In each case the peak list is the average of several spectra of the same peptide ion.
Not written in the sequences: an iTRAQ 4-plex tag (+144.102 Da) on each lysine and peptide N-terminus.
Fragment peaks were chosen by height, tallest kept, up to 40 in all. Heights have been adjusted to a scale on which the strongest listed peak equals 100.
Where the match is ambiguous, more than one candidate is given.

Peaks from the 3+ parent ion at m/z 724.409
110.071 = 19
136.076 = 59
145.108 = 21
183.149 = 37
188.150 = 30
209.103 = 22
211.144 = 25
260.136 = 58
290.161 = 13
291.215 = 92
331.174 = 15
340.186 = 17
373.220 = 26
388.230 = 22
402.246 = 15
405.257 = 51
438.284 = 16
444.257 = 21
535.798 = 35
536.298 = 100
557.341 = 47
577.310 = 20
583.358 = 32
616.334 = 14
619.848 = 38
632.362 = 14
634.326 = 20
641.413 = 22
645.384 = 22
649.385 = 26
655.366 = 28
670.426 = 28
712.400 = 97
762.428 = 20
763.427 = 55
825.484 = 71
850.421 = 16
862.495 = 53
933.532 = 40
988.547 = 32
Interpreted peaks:
- y1, 291.22
- y2, 405.26
- y3, 536.30
- y4, 649.39
- y5, 763.43
- y6, 862.50
- y7, 933.53
- y8 2+, 535.80
- b1, 260.14
- b2, 373.22
- b4, 583.36
- b5, 712.40
- b6, 825.48
- b7, 988.55
- b9 2+, 619.85
- b10 2+, 655.37
- y2-NH3, 388.23
- y4-NH3, 632.36
- int(IP-CO), 183.15
- int(HA), 209.10
- int(IP), 211.14
- int(PIE), 340.19
- int(PIEIY), 616.33
- immonium H, 110.07
- immonium Y, 136.08
- tag ion, 145.11
Match: DIPIEIYLHAVNIMNK (prob. 99%)
Calculated monoisotopic mass: 2170.2064 Da
Explained intensity: 78%
Bond coverage: 14 of 15

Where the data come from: The sample analysed here came from Plasmodium falciparum. Fragmentation used: HCD.